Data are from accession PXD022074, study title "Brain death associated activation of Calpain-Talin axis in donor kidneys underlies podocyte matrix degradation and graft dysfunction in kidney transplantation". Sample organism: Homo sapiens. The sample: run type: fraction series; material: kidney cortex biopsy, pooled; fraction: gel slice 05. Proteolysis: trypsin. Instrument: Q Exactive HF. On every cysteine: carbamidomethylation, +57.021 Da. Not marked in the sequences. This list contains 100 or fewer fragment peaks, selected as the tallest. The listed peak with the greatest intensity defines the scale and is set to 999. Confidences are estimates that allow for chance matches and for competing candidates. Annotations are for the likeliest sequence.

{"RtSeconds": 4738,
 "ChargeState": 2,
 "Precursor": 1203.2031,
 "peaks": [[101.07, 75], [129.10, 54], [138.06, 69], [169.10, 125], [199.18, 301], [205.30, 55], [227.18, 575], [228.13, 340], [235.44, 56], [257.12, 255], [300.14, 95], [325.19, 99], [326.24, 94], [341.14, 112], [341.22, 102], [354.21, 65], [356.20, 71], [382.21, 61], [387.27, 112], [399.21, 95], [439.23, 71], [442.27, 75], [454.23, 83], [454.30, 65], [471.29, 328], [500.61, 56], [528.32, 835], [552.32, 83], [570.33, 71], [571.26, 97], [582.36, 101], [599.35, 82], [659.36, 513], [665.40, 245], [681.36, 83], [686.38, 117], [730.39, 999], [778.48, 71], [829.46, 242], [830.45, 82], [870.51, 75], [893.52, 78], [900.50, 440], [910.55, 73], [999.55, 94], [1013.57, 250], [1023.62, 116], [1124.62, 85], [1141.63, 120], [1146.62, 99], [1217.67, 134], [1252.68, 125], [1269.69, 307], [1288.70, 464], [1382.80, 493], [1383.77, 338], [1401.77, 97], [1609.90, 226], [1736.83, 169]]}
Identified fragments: 471.29 (y4), 528.32 (y5 +G), 659.36 (y6 +M), 730.39 (y7 +A), 829.46 (y8 +V), 900.50 (y9 +A), 1141.63 (y11 +QL), 1269.69 (y12 +Q), 1382.80 (y13 +L), 1609.90 (y15 +NI), 227.18 (b2 +IL), 326.24 (b3 +V), 454.30 (b4 +Q), 582.36 (b5 +Q), 910.55 (b8 +TLN), 1023.62 (b9 +I), 129.10 (y1-H2O), 1124.62 (y11-NH3), 1252.68 (y12-NH3), 665.40 (b6-H2O), 778.48 (b7-H2O), 893.52 (b8-NH3), 199.18 (a2), 228.13 (int(VQ)), 257.12 (int(QQ)), 325.19 (int(PNI)), 341.22 (int(LVQ)), 356.20 (int(VQQ)), 382.21 (int(GPNI)), 442.27 (int(TLNI)), 101.07 (immonium Q)
Proposed peptide: ILVQQTLNILQQLAVAMGPNIK (99%)
Modifications: none
Theoretical neutral mass: 2404.3876 Da
Share of listed intensity explained: 69%
Cleavages seen: 15 of 21
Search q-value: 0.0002
Species: Homo sapiens
Precursor neutral mass: 2404.392 Da
Residues whose order the peaks leave open: T6-L7, Q12-L13, P19-K22